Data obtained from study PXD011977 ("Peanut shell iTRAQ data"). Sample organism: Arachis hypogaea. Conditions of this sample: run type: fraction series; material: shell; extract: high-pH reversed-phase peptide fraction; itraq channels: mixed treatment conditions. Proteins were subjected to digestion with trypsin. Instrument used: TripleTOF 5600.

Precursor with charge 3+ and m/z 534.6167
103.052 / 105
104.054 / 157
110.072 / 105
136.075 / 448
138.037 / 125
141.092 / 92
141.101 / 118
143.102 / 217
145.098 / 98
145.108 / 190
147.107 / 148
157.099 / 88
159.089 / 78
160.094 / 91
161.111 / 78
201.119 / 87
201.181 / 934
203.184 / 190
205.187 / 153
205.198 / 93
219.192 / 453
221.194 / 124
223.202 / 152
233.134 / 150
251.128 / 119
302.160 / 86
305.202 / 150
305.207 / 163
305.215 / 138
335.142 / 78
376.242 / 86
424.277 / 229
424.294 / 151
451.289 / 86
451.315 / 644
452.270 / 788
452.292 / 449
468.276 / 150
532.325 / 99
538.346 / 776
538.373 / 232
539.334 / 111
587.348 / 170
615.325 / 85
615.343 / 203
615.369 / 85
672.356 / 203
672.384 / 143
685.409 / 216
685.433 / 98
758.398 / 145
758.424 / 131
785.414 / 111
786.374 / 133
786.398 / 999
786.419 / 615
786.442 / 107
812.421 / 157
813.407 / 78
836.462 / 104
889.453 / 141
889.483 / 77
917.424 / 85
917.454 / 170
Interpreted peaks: y1 (451.315), y2 (538.346), y3 (685.409), b1 (452.292), b2 (615.343), b3 (672.356), b4 (786.419), b5 (917.454), a1 (424.294), a2 (587.348), a5 (889.453), imm. M (104.054), imm. Y (136.075), cleaved tag (305.215)
Best hit: (+304.21)-FYGNMFSK(+304.21) (secure)
Calculated monoisotopic mass: 1600.8533 Da
Mass error: -15.6 ppm
Intensity explained: 34%
Bond coverage: 7 of 7
Order not fixed by the main ion series: none